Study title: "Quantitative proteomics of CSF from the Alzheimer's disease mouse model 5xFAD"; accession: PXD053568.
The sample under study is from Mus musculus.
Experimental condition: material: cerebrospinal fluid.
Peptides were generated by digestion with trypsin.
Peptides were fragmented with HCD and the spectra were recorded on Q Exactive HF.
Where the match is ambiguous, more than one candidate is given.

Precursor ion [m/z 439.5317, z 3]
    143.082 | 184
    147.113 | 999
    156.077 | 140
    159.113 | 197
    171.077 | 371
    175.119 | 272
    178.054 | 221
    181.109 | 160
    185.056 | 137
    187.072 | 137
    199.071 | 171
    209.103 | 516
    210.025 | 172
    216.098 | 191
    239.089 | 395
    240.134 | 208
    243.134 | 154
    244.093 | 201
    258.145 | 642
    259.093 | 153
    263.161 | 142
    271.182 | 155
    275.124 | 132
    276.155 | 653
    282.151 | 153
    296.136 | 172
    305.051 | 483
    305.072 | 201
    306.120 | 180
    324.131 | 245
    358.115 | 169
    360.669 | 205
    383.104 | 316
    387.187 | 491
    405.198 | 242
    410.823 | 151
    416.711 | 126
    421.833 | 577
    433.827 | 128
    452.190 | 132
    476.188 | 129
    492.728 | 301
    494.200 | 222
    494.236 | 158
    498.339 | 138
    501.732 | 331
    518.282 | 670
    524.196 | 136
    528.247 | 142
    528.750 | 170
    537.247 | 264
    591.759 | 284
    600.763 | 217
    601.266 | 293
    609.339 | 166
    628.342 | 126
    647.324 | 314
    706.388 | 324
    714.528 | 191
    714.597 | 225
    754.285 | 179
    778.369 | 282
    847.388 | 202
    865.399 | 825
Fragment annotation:
147.113: y1
181.109: int AH-CO
187.072: int DA
209.103: int AH
216.098: a2
243.134: int EL
244.093: b2
258.145: y2-H2O
259.093: int EE
276.155: y2
296.136: int AHS
324.131: int DAH
387.187: y3-H2O
405.198: y3
452.190: b4
492.728: y8-H2O++
501.732: y8++
518.282: y4
528.247: y9-H2O++
528.750: y9-H2O++ 13C
537.247: y9++
647.324: y5
778.369: y6
847.388: y7-H2O
865.399: y7
Best hit: [Carbamidomethyl]-ADAHSMELEEK [fair]